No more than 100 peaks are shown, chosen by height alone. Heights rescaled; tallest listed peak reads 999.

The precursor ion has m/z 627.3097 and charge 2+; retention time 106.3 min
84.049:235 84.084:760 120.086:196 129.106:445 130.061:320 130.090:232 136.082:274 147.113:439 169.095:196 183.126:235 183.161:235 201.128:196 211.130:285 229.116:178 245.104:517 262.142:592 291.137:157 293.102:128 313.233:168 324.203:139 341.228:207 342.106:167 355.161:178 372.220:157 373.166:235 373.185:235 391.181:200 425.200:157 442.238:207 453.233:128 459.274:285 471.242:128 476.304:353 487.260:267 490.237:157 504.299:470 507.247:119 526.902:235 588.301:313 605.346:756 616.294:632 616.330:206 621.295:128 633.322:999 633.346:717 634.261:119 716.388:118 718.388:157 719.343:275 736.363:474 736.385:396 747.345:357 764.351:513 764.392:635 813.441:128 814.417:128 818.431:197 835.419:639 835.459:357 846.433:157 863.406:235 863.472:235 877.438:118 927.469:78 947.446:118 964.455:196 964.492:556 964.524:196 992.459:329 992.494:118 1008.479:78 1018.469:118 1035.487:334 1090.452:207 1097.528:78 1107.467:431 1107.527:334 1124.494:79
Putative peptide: RALYEMVEDK (almost certain)
Modifications: none | Mass error: -5.8 ppm | Explained intensity: 49% | Backbone bonds with an ion: 8 of 9 | Organism: Helicobacter pylori | Measured neutral mass: 1252.605 Da
Fragment ions: 84.084 immonium K-NH3, 605.346 a5, 633.346 b5, 764.392 b6, 616.294 b5-NH3, 262.142 y2, 964.492 a8, 245.104 y2-NH3, 504.299 b4, 129.106 y1-H2O, 147.113 y1, 736.385 a6, 747.345 b6-NH3, 835.459 a7, 476.304 a4, 1107.527 b9, 487.260 b4-NH3, 373.166 y3-H2O, 863.472 b7, 130.090 y1-NH3, 341.228 b3, 391.181 y3, 313.233 a3, 490.237 y4, 846.433 b7-NH3, 324.203 b3-NH3, 621.295 y5, 992.494 b8, 1008.479 y8-H2O, 1097.528 y9

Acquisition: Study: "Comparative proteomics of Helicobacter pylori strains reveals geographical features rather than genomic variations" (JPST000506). Experimental condition: organism: Helicobacter pylori. Digest: trypsin.